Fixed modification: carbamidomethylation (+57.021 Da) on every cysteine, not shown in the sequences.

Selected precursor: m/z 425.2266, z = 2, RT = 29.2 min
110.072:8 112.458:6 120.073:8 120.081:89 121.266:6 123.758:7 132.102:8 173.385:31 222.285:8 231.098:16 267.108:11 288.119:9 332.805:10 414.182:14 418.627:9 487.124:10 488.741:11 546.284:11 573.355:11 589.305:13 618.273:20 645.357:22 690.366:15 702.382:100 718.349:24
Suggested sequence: FGVREEL
Posterior probability: 99%
Molecular formula: C38H60N10O12 | Calculated monoisotopic mass: 848.4392 Da | Error: -0.7 ppm | Cleavages seen: 5 of 6 | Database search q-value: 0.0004 | Taxon: Ferrimicrobium acidiphilum | Observed mass: 848.439 Da | Order taken from the database: R4-E5
Peak labels: 120.081 (imm(F)), 132.102 (y1), 546.284 (y4), 589.305 (b5), 645.357 (y5), 702.382 (y6), 718.349 (b6)

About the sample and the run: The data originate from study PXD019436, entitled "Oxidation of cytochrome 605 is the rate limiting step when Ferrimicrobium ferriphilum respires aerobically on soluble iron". The sample was sourced from Ferrimicrobium acidiphilum DSM 19497. Recorded for this sample: strain: DSM 19497; material: cells. The digestion used trypsin. Recorded with HCD fragmentation (instrument: Orbitrap Fusion).